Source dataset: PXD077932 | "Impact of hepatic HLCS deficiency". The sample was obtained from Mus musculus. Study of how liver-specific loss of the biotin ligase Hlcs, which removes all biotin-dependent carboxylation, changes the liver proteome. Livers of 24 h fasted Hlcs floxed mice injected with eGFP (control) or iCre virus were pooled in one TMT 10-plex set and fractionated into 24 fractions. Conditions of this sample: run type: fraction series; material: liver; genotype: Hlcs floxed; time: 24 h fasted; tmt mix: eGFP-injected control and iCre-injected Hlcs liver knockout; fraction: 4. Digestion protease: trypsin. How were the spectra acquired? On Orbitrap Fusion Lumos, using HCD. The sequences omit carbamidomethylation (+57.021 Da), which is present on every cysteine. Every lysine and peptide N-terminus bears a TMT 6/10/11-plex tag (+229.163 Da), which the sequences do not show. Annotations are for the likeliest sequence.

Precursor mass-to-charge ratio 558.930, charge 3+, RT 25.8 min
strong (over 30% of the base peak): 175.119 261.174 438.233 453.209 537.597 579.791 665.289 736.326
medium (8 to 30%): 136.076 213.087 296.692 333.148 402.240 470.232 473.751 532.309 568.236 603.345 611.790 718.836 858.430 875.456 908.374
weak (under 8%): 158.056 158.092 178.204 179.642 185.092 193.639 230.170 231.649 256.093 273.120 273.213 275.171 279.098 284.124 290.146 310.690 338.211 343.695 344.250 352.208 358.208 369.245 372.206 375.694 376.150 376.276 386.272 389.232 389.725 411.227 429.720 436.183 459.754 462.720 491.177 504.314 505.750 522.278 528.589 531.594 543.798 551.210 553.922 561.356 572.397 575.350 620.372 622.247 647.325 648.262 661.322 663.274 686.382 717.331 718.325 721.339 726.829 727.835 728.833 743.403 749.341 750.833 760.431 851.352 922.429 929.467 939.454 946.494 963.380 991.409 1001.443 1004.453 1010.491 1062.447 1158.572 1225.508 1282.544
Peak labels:
ion	m/z
y1	175.119
y2	290.146
y3	453.209
y4	568.236
y5	665.289
y5²⁺	333.148
y6	736.326
y7	851.352
y8	908.374
b1	386.272
b1²⁺	193.639
b2²⁺	275.171
b3	620.372
b3²⁺	310.690
b6	939.454
b6²⁺	470.232
b7	1010.491
b7²⁺	505.750
b9²⁺	611.790
b11²⁺	750.833
y1-NH3	158.092
y2-NH3	273.120
y3-NH3	436.183
y4-NH3	551.210
y5-NH3	648.262
y9-CH4SO	991.409
y10-CH4SO	1062.447
y11-CH4SO	1225.508
b2-NH3	532.309
b3-NH3	603.345
b4-NH3²⁺	375.694
b5-CH4SO	760.431
b6-CH4SO	875.456
b6-NH3	922.429
b7-CH4SO	946.494
b9-CH4SO	1158.572
precursor-CH4SO³⁺	537.597
internal-DAP	284.124
internal-PDY	376.150
internal-PDYD	491.177
Y immonium	136.076
whole tag	230.170
First choice: RYAM[Oxidation]GDAPDYDR
Confidence: almost certain, 99%
Formula: C68[13C]4H108N19[15N]O24S | Monoisotopic mass: 1673.7671 Da | Share of listed intensity explained: 55% | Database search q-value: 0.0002 | Protein's organism: Mus musculus | Measured neutral mass: 1673.768 Da | Residues the ladder does not order: none